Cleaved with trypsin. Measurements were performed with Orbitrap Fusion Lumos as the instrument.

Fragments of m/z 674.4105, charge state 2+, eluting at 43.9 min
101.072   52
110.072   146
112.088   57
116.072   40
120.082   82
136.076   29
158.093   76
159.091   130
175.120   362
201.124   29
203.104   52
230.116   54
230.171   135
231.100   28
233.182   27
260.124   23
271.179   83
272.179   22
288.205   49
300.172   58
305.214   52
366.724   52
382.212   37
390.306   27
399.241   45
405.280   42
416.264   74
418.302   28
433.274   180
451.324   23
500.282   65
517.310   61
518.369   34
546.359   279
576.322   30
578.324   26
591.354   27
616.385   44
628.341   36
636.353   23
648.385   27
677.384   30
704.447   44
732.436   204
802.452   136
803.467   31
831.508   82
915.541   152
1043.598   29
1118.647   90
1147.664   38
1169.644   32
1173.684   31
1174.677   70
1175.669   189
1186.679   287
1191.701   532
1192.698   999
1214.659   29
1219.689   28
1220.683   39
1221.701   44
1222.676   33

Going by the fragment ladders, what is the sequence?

Precursor neutral mass is 1346.806 Da (m/z 674.4105, charge state 2+).

y ions, from the C-terminus, starting at water plus a proton (19.018):
y1 175.120: +156.102 = R
y2 288.205: +113.085 = L/I
y3 416.264: +128.059 = Q
y4 517.310: +101.046 = T
y5 616.385: +99.075 = V
y6 802.452: +186.067 = W
y7 915.541: +113.089 = L/I
From the last y ion to the intact peptide (MH+): 432.27 = Q with the terminal +304.21

b ions in order from the N-terminus, measured from a proton (1.007):
b1 433.274: +432.267 = Q with the terminal +304.21
b2 546.359: +113.085 = L/I
b3 732.436: +186.077 = W
b4 831.508: +99.072 = V
b ion 1173.684: +342.176 = a mass that would fit R + W
Last b -> MH+ - H2O (whole peptide): 156.12 = R

The peptide comes out as [TMTpro]-QLWVTQLR, calculated mass 1346.800 Da. Note that the steps do not separate L from I.

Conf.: near certain, 99%
Interpreted peaks:
175.12 → y1 +R
288.21 → y2 +L
416.26 → y3 +Q
517.31 → y4 +T
616.39 → y5 +V
802.45 → y6 +W
915.54 → y7 +L
433.27 → b1 +[TMTpro]-Q
546.36 → b2 +L
732.44 → b3 +W
831.51 → b4 +V
1173.68 → b7 +TQL
158.09 → y1-NH3
271.18 → y2-NH3
399.24 → y3-NH3
500.28 → y4-NH3
1043.60 → b6-NH3
405.28 → a1
518.37 → a2
704.45 → a3
101.07 → Imm-Q
112.09 → Imm-R-NH3
159.09 → Imm-W
305.21 → whole tag